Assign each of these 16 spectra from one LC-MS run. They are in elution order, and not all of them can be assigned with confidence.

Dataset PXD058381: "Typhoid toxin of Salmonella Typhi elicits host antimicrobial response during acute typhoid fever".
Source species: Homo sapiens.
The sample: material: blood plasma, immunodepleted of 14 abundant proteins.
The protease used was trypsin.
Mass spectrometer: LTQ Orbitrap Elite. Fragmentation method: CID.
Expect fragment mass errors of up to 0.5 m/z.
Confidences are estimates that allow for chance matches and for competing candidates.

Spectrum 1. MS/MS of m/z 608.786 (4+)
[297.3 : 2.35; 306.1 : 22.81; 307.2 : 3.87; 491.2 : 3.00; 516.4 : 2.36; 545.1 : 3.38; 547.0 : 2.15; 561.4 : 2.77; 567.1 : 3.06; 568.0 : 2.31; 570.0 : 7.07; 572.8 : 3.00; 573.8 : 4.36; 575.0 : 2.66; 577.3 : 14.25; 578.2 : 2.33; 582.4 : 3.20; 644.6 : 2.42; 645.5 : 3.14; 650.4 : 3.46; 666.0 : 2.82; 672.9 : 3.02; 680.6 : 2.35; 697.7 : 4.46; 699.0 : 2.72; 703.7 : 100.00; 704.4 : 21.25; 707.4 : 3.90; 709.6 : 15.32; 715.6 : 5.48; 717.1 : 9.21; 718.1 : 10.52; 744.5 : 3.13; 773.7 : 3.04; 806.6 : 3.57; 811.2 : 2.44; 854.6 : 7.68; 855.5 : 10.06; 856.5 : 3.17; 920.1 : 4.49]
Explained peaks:
  306.1 y2+ +MR
  577.3 y5+ +GVD
  717.1 b12-H2O++
  703.7 b18-H2O+++ or b18-NH3+++
  709.6 b18+++ or y18-NH3+++
  578.2 y5+ iso1
Interpretation: QC[Carbamidomethyl]GHQISAC[Carbamidomethyl]HRDIYKGVDMR with an M+1 precursor - 0.70

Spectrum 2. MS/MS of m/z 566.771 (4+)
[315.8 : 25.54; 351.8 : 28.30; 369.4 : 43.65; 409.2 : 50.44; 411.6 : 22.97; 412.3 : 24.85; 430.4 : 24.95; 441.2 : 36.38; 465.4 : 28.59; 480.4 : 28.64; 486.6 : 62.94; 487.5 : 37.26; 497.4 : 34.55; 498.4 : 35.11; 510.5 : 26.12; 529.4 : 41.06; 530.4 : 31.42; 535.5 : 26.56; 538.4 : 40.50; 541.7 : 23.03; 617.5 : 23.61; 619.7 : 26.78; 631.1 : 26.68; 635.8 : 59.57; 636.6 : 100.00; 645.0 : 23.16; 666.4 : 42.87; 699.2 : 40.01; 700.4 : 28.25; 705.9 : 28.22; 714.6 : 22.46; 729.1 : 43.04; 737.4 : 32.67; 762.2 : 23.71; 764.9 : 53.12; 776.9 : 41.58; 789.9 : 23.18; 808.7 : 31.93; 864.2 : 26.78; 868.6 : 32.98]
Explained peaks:
  409.2 y3+ +PHR
  538.4 y4+ +E
  666.4 y5+ +Q
  737.4 y6+ +A
  369.4 y6++
  808.7 y7+ +A
  619.7 y10++ +QDW
  699.2 y11++ +C[Carbamidomethyl]
  868.6 y15++
  430.4 b4+
  529.4 b5+ +V
  315.8 b6++ +T
  635.8 b12++
  729.1 b13++ +W
  864.2 b16++ +AAQ
  412.3 b4-H2O+
Interpretation: RATTVTGT[Dehydrated]PC[Carbamidomethyl]QDWAAQEPHR - 0.50 or RATTVT[Dehydrated]GTPC[Carbamidomethyl]QDWAAQEPHR - 0.20 or RATTVTGTPC[Carbamidomethyl]QD[Dehydrated]WAAQEPHR - 0.15
The fragments leave the site open.

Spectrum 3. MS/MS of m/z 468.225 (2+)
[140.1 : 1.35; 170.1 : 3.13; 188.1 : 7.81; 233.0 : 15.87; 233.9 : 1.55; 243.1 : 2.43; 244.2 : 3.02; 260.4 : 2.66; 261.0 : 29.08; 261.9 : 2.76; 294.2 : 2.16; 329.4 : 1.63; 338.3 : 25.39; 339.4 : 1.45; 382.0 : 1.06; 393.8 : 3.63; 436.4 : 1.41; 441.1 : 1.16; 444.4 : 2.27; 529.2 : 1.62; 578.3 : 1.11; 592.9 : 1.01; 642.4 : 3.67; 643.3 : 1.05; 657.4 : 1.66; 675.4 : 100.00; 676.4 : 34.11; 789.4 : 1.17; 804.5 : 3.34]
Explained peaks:
  294.2 y2+ +FK
  675.4 y5+ +PFH
  338.3 y5++
  804.5 y6+ +E
  261.0 b2+ +ME
  642.4 b5+ +PFH
  789.4 b6+ +F
  393.8 y6-H2O++
  243.1 b2-H2O+
  233.0 a2+
  643.3 b5+ iso1
  676.4 y5+ iso1
Interpretation: MEPFHFK - 0.85
Backbone bonds with an ion: 4 of 6

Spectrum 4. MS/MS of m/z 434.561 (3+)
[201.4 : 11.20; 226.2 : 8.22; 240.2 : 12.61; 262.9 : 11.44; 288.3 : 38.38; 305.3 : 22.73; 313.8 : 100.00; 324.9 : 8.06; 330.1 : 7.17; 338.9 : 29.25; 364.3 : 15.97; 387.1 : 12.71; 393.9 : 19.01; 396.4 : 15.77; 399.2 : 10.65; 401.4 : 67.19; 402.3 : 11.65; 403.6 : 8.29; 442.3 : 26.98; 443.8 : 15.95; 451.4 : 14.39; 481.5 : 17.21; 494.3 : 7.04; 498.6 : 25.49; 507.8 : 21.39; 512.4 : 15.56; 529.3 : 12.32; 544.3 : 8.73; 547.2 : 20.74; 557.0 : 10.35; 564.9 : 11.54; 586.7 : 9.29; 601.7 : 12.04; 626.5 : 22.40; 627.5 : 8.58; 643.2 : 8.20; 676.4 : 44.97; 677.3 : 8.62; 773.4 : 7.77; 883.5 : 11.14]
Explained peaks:
  288.3 y2+ +LR
  401.4 y3+ +L
  201.4 y3++
  529.3 y4+ +Q
  626.5 y5+ +P
  313.8 y5++
  676.4 b5+
  338.9 b5++
  773.4 b6+ +P
  451.4 b7++ +Q
  507.8 b8++ +L
  512.4 y4-NH3+
  240.2 b2-H2O+
  547.2 b4-H2O+
  402.3 y3+ iso1
  627.5 y5+ iso1
  677.3 b5+ iso1
Interpretation: EKC[Carbamidomethyl]FE[Dehydrated]PQLLR - 0.85
Backbone bonds with an ion: 4 of 9

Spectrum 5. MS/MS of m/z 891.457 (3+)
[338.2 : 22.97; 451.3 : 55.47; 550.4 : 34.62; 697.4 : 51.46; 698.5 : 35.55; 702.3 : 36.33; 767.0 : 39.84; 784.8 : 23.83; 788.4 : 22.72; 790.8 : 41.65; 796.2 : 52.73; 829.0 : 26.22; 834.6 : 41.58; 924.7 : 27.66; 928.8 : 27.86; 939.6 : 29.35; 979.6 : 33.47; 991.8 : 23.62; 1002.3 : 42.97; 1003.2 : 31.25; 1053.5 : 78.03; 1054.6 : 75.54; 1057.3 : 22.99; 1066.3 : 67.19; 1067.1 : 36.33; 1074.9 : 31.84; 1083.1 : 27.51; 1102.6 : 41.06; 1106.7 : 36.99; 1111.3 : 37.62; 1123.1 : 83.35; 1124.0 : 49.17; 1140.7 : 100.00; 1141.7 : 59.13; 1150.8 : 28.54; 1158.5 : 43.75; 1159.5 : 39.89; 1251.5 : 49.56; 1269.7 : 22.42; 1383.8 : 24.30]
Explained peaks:
  338.2 y2+ +YR
  451.3 y3+ +L
  550.4 y4+ +V
  697.4 y5+ +F
  939.6 y7+ +NQ
  1053.5 y8+ +N
  1140.7 y9+ +S
  1269.7 y10+ +Q[Deamidated]
  1383.8 y11+ +N
  1002.3 y16++
  1066.3 y17++ +K
  1123.1 y18++ +L
  1158.5 y19++ +A
  702.3 b13++
  767.0 b14++ +Q[Deamidated]
  924.7 b17++ +SNN
  829.0 y21-H2O+++
  1141.7 y9+ iso1
Interpretation: AVDAALKKYNSQNQ[Deamidated]SNNQFVLYR - 0.60 or AVDAALKKYNSQNQSN[Deamidated]NQFVLYR - 0.20 or AVDAALKKYNSQN[Deamidated]QSNNQFVLYR - 0.05
The fragments leave the site open.

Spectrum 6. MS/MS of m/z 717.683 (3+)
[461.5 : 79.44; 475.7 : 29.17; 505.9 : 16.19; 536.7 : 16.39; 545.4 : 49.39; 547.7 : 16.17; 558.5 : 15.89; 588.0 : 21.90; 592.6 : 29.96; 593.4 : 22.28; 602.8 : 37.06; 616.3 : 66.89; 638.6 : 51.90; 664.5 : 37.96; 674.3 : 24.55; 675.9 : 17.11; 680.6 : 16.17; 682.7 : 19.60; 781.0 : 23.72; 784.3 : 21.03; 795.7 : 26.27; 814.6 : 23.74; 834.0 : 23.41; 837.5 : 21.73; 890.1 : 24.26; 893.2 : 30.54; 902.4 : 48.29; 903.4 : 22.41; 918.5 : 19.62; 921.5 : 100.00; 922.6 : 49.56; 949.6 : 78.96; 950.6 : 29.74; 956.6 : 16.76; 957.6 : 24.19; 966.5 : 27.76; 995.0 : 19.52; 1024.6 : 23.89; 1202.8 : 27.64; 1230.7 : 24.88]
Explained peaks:
  921.5 y8+
  461.5 y8++
  781.0 y13++
  837.5 y14++ +I
  592.6 y15+++ +T
  957.6 b8+
  1230.7 b10+ +C[Carbamidomethyl]L
  616.3 b10++
  664.5 y6+ or b11++
  922.6 y8+ iso1
Interpretation: [Formyl]-YGQTIRPIC[Carbamidomethyl]LPC[Carbamidomethyl]TEGTTR - 0.35 or YGQT[Formyl]IRPIC[Carbamidomethyl]LPC[Carbamidomethyl]TEGTTR - 0.05
The fragments leave the site open.

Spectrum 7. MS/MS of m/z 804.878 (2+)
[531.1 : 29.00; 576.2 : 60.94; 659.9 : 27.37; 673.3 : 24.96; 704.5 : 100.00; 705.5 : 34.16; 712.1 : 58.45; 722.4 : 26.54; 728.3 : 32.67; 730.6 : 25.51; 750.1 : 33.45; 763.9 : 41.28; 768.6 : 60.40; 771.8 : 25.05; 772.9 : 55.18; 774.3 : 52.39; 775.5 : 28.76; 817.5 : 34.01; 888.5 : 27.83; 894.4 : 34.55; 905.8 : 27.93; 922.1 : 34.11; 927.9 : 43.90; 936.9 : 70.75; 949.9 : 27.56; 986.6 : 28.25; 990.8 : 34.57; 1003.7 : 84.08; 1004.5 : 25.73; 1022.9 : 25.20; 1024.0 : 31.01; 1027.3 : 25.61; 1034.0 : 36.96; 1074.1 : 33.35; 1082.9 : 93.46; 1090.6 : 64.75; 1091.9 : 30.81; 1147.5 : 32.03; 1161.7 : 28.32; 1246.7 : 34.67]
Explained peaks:
  576.2 y5+
  704.5 y6+ +Q
  817.5 y7+ +I
  1003.7 y8+ +W
  1090.6 y9+ +S
  1161.7 y10+ +A
  1147.5 b11+
  1246.7 b12+ +V
  986.6 y8-NH3+
  705.5 y6+ iso1
  1004.5 y8+ iso1
Interpretation: [Formyl]-SGSSTASWIQNVDTK - 0.25 or S[Formyl]GSSTASWIQNVDTK - 0.20 or SGS[Formyl]STASWIQNVDTK - 0.20 or SGSS[Formyl]TASWIQNVDTK - 0.15
The fragments leave the site open.

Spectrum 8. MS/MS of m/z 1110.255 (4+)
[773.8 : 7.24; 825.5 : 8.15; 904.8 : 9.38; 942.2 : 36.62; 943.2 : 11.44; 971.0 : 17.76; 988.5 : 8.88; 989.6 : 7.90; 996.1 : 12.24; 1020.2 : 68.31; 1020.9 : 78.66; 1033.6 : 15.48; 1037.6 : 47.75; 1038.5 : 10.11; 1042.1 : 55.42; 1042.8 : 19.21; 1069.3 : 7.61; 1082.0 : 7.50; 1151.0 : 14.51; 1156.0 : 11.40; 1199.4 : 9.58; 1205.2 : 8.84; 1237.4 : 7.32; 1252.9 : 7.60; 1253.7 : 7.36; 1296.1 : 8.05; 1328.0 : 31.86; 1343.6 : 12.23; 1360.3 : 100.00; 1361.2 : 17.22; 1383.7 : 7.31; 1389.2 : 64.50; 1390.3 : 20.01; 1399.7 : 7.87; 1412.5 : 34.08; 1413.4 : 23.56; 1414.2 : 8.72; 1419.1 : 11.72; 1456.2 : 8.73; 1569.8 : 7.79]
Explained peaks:
  825.5 y7+
  988.5 y8+ +Y
  1082.0 y19++
  1412.5 y25++
  942.2 y25+++
  1456.2 y26++ +S
  971.0 y26+++
  1156.0 y31+++
  1399.7 b12+
  904.8 b16++
  1069.3 b19++ +EIS
  1205.2 b32+++
  1151.0 y20++ or b31+++
Interpretation: WSSPPQC[Carbamidomethyl]EGLPC[Carbamidomethyl]KSPPEISHGVVAHMSDSYQYGEEVTYK with an M+1 precursor - 0.60

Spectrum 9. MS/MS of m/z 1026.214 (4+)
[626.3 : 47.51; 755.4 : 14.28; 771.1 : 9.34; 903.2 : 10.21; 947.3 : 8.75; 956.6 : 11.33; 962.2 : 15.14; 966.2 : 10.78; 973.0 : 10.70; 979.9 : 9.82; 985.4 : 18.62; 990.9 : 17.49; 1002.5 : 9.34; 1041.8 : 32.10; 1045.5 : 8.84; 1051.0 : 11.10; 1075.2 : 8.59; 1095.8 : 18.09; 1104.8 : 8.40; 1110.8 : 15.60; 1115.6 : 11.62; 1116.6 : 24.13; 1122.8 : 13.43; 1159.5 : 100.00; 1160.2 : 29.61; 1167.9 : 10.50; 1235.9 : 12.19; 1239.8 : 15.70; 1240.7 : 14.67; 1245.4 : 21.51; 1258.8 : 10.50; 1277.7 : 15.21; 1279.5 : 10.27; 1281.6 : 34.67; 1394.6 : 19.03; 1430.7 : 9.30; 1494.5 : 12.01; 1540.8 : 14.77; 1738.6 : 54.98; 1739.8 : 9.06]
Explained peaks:
  626.3 y5+
  755.4 y6+ +E
  1115.6 y9+ +C[Carbamidomethyl]SL
  1540.8 y13+
  771.1 y13++
  962.2 y16++ +RPE
  1095.8 y19++ +GLP
  1239.8 y21++ +C[Carbamidomethyl]Q
  1394.6 b13+
  985.4 b18++
  1041.8 b19++ +L
  1281.6 b23++
  973.0 b26+++ +PQE
  1494.5 b27++ +A
  1116.6 b30+++ +C[Carbamidomethyl]SL
  1738.6 b31++ +E
  1245.4 b33+++ +PC[Carbamidomethyl]
  1277.7 b34+++ +P
Interpretation: AHGEDDGEEILLDTQ[Deamidated]C[Carbamidomethyl]QGLPRPEPQEAC[Carbamidomethyl]SLEPC[Carbamidomethyl]PPR - 0.45 or AHGEDDGEEILLDTQC[Carbamidomethyl]Q[Deamidated]GLPRPEPQEAC[Carbamidomethyl]SLEPC[Carbamidomethyl]PPR - 0.25 or AHGEDDGEEILLDTQC[Carbamidomethyl]QGLPRPEPQEAC[Carbamidomethyl]SLEPC[Carbamidomethyl]PPR with an M+1 precursor - 0.10

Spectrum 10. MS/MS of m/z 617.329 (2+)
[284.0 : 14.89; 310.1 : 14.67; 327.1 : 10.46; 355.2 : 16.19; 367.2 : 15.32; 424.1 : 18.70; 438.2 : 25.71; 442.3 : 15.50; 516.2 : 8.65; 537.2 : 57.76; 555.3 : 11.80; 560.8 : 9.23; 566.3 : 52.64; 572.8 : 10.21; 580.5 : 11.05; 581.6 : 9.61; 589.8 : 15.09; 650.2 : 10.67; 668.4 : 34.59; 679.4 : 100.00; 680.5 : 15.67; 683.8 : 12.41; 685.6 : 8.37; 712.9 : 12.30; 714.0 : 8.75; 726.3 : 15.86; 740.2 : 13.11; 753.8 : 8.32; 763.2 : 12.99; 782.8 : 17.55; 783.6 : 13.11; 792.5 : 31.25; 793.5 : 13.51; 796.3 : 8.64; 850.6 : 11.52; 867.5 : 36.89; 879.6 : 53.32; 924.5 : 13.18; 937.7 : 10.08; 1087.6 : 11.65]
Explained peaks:
  310.1 y2+ +YK
  367.2 y3+ +G
  438.2 y4+ +A
  566.3 y5+ +Q
  679.4 y6+ +L
  792.5 y7+ +L
  879.6 y8+ +S
  284.0 b3+ +ET[Dehydrated]A
  355.2 b4+ +A
  442.3 b5+ +S
  555.3 b6+ +L
  668.4 b7+ +L
  867.5 b9+ +QA
  924.5 b10+ +G
  1087.6 b11+ +Y
  424.1 b5-H2O+
  537.2 b6-H2O+
  327.1 a4+
  680.5 y6+ iso1
  793.5 y7+ iso1
Interpretation: ET[Dehydrated]AASLLQAGYK - 0.55 or E[Dehydrated]TAASLLQAGYK - 0.35
The fragments leave the site open.

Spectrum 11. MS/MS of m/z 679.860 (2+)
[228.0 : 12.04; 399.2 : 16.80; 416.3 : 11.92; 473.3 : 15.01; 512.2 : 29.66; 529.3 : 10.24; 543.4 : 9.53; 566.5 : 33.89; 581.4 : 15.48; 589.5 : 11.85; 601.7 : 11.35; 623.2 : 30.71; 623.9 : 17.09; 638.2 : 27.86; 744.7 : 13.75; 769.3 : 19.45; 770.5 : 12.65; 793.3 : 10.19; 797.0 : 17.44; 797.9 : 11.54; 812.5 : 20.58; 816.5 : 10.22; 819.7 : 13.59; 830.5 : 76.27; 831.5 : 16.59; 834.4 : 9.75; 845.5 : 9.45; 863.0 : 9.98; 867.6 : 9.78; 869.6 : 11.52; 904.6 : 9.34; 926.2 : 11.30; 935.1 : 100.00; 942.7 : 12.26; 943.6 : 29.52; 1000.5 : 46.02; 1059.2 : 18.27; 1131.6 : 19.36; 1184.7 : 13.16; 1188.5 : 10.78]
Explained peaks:
  473.3 y4+
  830.5 y7+ +T[Formyl]DL
  943.6 y8+ +I
  1000.5 y9+ +G
  1131.6 y10+ +M
  566.5 y10++
  623.2 y11++ +N
  228.0 b2+ +LN
  416.3 b4+ +MG
  529.3 b5+ +I
  1184.7 b11+
  812.5 y7-H2O+
  399.2 b4-NH3+
  512.2 b5-NH3+
  831.5 y7+ iso1
Interpretation: LNMGIT[Formyl]DLQGLR - 0.85
Backbone bonds with an ion: 7 of 11

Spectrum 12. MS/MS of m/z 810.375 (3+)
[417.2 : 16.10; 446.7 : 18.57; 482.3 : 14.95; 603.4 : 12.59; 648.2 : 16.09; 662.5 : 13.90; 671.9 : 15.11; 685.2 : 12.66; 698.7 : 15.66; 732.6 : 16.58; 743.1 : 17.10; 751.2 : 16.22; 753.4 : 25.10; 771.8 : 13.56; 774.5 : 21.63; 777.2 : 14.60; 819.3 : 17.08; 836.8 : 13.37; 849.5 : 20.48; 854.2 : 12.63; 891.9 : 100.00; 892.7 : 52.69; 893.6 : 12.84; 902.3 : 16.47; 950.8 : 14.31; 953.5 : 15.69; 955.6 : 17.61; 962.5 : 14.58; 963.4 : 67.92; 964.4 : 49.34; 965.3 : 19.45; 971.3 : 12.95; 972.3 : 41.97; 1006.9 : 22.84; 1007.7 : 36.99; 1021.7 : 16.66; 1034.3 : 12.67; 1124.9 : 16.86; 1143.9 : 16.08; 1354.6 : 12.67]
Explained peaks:
  603.4 y5+
  732.6 y6+ +E
  892.7 y7+ +C[Carbamidomethyl]
  963.4 y8+ +A
  482.3 y8++
  891.9 y15++
  1006.9 y17++ +AC[Carbamidomethyl]
  671.9 y17+++
  1143.9 y19++ +LC[Carbamidomethyl]
  417.2 b3+ +C[Pyro-carbamidomethyl]LC[Carbamidomethyl]
  648.2 b5+ +AC[Carbamidomethyl]
  849.5 b14++
  446.7 y7++ or b7++
  893.6 y7+ iso1
  964.4 y8+ iso1
Interpretation: C[Pyro-carbamidomethyl]LC[Carbamidomethyl]AC[Carbamidomethyl]PFKFEGIAC[Carbamidomethyl]EISKQK - 0.40

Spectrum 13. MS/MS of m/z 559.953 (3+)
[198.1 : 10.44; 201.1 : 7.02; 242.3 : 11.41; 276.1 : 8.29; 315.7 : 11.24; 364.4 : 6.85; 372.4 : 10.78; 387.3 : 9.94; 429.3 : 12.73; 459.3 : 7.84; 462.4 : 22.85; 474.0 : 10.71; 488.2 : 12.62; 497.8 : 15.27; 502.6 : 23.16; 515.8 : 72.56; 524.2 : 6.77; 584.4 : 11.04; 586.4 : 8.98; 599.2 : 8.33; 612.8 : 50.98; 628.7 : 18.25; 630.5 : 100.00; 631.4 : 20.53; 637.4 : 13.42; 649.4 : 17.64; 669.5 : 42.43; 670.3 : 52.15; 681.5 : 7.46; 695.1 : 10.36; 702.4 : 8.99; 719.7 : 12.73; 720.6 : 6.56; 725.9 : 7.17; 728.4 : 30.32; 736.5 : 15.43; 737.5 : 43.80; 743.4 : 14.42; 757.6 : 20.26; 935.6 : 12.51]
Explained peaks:
  201.1 y3++ +LLR
  630.5 y6+ +N[Deamidated]GG
  315.7 y6++
  372.4 y7++ +L
  429.3 y8++ +N
  637.4 y12++
  737.5 y14++ +SL
  649.4 b6+
  935.6 b9+ +ATN
  387.3 b4-H2O+
  702.4 b7-H2O+
  459.3 b9-H2O++
  743.4 y7+ or b15-H2O++
Interpretation: GFSLDEATNLN[Deamidated]GGLLR - 0.90
Backbone bonds with an ion: 7 of 15

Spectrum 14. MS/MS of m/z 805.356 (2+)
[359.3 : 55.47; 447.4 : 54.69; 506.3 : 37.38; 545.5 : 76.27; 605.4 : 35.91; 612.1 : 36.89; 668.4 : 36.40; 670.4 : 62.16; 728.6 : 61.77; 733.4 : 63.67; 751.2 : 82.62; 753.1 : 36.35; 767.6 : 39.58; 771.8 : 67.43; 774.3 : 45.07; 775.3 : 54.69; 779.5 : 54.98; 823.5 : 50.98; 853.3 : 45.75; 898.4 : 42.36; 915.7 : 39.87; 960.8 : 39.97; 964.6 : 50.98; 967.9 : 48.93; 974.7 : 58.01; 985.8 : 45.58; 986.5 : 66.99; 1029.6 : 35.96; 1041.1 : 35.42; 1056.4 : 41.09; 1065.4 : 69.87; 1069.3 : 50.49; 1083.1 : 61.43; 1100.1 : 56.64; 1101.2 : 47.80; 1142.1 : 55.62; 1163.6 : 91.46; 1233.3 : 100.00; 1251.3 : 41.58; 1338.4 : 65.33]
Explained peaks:
  359.3 y3+ +SPR
  545.5 y4+ +W
  1163.6 y10+
  447.4 b4+
  964.6 b9+
  1065.4 b10+ +T
  1338.4 b12+ +WS
Interpretation: [Formyl]-FSAIC[Carbamidomethyl]QGDGTWSPR - 0.40

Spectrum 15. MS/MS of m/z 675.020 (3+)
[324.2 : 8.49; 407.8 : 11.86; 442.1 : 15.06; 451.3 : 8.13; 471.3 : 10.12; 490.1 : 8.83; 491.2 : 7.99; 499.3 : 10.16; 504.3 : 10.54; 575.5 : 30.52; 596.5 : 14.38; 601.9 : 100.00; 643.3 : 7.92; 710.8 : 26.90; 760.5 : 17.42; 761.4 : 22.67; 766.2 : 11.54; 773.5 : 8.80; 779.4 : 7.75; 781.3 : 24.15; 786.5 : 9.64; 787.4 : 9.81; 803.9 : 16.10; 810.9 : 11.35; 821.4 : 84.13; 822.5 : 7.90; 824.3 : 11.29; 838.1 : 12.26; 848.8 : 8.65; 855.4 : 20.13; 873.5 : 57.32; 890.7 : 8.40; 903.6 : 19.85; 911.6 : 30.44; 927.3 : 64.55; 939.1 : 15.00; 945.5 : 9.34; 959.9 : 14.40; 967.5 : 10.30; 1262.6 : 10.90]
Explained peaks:
  504.3 y5+
  575.5 y6+ +A
  761.4 y7+ +W
  945.5 y9+ +LA
  601.9 y11++ +PC[Carbamidomethyl]
  821.4 b8+
  596.5 b11++ +PC[Carbamidomethyl]L
  1262.6 b12+ +A
  760.5 b14++ +WA
  803.9 b15++ +S
  903.6 b17++ +AQ
  939.1 b18++ +A
  822.5 b8+ iso1
Interpretation: [Formyl]-LAVTTHGLPC[Carbamidomethyl]LAWASAQAK - 0.85
Backbone bonds with an ion: 9 of 18

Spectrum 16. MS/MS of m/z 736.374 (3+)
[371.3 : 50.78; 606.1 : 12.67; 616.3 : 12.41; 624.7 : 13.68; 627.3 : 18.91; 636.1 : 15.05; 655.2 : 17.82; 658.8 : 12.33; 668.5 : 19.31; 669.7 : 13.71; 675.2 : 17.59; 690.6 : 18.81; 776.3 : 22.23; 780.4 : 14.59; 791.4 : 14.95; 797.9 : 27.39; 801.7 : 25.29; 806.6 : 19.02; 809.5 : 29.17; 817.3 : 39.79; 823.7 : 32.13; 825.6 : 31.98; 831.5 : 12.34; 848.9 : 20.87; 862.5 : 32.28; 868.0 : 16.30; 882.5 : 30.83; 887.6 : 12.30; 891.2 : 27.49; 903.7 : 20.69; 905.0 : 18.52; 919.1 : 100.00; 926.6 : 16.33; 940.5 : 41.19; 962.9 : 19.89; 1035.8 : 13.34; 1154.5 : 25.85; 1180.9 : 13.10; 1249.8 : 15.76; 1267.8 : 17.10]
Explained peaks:
  371.3 y3+ +PVR
  825.6 y7+
  940.5 y8+ +D
  891.2 y15++
  668.5 b6+
  926.6 b8+ +EE
  1154.5 b10+ +DL
  1267.8 b11+ +I
  862.5 b15++
  919.1 b16++ +I
  1249.8 b11-H2O+
Interpretation: ALEILQEEDLIDED[Dehydrated]DIPVR - 0.15 or ALEILQEEDLIDEDD[Dehydrated]IPVR - 0.15
The fragments leave the site open.